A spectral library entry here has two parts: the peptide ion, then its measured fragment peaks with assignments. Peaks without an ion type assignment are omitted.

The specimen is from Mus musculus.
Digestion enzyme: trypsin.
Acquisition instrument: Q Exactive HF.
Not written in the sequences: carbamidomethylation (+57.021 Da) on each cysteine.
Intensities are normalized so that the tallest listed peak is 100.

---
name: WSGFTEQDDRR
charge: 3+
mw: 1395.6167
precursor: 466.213
mass_to_charge: [102.0554,112.0874,120.0811,159.0917,166.1136,175.1188,223.6274,331.2202,345.1707,409.6916,451.2060,460.2163,460.5388,533.7487,562.2601,596.7702,605.7764]
int: [4,4,56,89,17,28,20,32,14,9,13,31,13,17,66,10,100]
ann: ["Imm-E","Imm-R-NH3","Imm-F","Imm-W","y2^2","y1","y3^2","y2","y5^2","y6^2","y7-H2O^2","y7^2","parent-NH3^3","y8^2","y9^2","y10-H2O^2","y10^2"]
Posterior probability: 99%